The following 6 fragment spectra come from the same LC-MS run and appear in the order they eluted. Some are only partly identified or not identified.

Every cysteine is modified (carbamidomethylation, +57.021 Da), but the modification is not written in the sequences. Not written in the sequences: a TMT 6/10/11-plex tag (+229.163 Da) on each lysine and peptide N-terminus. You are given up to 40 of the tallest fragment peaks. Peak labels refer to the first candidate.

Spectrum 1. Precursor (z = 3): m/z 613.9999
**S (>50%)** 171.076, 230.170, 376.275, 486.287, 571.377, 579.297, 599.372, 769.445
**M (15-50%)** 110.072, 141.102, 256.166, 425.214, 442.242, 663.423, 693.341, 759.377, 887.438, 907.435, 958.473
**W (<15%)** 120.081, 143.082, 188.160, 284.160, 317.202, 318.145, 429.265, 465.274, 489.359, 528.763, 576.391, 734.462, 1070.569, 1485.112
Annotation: intact tag (230.170), b3 (579.297), y1 (376.275), b4 (693.341), y4 (663.423), b6 (907.435), y5 (734.462), b1 (317.202), y3 (576.391), y2 (489.359), F immonium (120.081)
Hits: {"SFDNVDTPASSLK with an M+1 precursor": "99%"}
PTMs: only the fixed ones
Source protein: Uncharacterized protein col6a3 isoform X1 (col6a3, A0AC58GGD6)

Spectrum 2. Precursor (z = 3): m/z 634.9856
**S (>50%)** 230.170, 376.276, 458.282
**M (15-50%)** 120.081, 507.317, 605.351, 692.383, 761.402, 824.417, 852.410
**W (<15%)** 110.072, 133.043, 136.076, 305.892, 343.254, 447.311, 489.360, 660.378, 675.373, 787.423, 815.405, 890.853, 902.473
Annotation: intact tag (230.170), y1 (376.276), b2 (458.282), F immonium (120.081), a5 (824.417), b3 (605.351), y2 (507.317), b5 (852.410), b4 (692.383), b1 (343.254), C(cam) immonium (133.043)
Hits: {"LDFSCVGGTDNMK with an M+1 precursor": "98%"}
PTMs: only the fixed ones
Source protein: Prostaglandin E synthase 3 (ptges3a, Q7SZQ8)
Location: 36-48

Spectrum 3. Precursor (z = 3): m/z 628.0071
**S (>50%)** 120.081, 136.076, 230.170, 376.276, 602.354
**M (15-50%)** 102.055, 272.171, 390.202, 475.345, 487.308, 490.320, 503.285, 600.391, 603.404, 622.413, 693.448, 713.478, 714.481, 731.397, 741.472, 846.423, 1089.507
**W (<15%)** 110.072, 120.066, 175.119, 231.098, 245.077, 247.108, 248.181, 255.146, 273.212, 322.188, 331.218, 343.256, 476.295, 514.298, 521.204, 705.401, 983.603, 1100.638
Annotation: y1 (376.276), intact tag (230.170), F immonium (120.081), b3 (602.354), b5 (846.423), b8 (1089.507), y2 (475.345), y3 (622.413), b2 (503.285), y4 (693.448), b1 (390.202), E immonium (102.055), b4 (731.397), internal ED (245.077)
Hits: {"CLVEDAGDVAFVK with an M+1 precursor": "99%"}
PTMs: only the fixed ones
Source protein: Serotransferrin (meltf, A0A8M3B3G9)
Location: 216-228

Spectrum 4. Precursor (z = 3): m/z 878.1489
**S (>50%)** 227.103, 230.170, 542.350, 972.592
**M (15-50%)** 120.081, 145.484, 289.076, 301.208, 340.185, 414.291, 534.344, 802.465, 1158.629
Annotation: b3 (542.350), internal PE (227.103), y7 (972.592), intact tag (230.170), b2 (414.291), y3 (534.344), b8 (1158.629), b1 (301.208), b5 (802.465), internal PEL (340.185), F immonium (120.081)
Hits: {"AIQPYLQDPEFQPELVASK with an M+1 precursor": "90%"}
PTMs: only the fixed ones
Source protein: Dynein axonemal heavy chain 17 (dnah9, A0AB13A7H0)
Location: 3220-3238

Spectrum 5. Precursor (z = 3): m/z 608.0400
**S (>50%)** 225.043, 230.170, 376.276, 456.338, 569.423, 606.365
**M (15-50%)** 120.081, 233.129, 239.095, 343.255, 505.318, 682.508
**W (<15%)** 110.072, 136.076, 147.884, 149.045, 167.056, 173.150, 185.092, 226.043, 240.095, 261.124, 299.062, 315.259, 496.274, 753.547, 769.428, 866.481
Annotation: b3 (569.423), intact tag (230.170), b2 (456.338), y1 (376.276), y3 (606.365), b4 (682.508), b1 (343.255), internal PY-CO (233.129), y2 (505.318), y4 (769.428), b5 (753.547), y5 (866.481), Y immonium (136.076), a1 (315.259), internal PY (261.124)
Hits: {"LLIIATTPYTEK with an M+1 precursor": "99%"}
PTMs: only the fixed ones
Source protein: RuvB-like 2 (ruvbl2, P83571)
Location: 354-365

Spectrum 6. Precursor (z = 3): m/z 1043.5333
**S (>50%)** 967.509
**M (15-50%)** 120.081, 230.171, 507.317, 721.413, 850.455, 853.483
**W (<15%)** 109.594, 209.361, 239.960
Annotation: b6 (967.509), y5 (850.455), y2 (507.317), y4 (721.413), F immonium (120.081), intact tag (230.171)
Hits: {"VFQTFDPEDNGFIPDTLLEDVMK": "60%", "anything else": "40%"}

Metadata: organism=Danio rerio. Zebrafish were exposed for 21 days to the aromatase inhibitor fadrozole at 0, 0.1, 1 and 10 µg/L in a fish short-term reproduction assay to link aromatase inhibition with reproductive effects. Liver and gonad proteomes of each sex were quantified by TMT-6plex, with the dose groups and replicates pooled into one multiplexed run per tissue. Experimental condition: material: testis; time: 21 days exposure. Digest: trypsin. The mass spectrometer used for acquisition was Q Exactive.